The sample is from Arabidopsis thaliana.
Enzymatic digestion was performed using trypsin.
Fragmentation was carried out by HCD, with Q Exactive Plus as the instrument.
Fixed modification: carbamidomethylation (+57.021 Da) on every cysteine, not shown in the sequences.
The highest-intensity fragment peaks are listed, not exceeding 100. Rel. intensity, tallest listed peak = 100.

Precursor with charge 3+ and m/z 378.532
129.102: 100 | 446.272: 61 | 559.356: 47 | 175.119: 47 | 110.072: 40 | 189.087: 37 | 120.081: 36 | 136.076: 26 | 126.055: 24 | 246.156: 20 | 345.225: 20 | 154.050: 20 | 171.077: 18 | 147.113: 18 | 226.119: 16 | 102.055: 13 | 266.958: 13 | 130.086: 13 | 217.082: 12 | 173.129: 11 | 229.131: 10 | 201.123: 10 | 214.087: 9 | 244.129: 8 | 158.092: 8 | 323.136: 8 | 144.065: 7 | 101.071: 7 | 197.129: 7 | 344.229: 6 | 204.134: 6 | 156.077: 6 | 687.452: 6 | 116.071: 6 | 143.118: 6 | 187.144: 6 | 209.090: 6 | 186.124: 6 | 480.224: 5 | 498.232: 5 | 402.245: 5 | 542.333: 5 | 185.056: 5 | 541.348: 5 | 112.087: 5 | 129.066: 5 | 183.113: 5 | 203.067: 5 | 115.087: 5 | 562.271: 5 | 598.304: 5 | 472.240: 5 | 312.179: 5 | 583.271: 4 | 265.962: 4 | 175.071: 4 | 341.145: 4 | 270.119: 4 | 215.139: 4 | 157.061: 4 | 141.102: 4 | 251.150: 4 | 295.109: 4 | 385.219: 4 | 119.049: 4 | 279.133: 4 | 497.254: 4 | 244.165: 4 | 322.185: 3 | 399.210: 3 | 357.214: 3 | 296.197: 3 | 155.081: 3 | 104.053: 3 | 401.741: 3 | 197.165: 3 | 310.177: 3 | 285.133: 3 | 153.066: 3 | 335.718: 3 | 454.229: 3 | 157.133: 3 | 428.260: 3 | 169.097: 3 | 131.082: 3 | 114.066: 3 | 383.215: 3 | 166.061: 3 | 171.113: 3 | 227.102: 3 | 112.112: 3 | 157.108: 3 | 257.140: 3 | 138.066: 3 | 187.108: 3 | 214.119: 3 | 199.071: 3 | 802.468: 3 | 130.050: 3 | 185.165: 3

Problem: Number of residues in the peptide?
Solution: The peptide has 10 residues.

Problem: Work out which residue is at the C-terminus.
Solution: Arginine, written R.

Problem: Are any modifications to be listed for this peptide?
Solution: No, none.

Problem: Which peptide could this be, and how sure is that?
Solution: SEDDKLTVAR
Match confidence: 99%

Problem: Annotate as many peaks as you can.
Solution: 102.055 [imm. E], 112.087 [imm. R-NH3], 157.108 [y1-H2O], 158.092 [y1-NH3], 175.119 [y1], 189.087 [a2], 199.071 [b2-H2O], 217.082 [b2], 229.131 [y2-NH3], 246.156 [y2], 335.718 [y6-NH3²⁺], 344.229 [y6²⁺], 345.225 [y3], 357.214 [internal-DKL], 401.741 [y7²⁺], 428.260 [y4-H2O], 446.272 [y4], 472.240 [internal-DDKL], 541.348 [y5-H2O], 542.333 [y5-NH3], 559.356 [y5], 687.452 [y6]

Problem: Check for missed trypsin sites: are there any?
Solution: Uncut after K5; total 1.

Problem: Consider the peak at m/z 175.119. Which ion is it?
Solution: At m/z 175.119 the ion is y1, which denotes the last residue (R), charge 1+.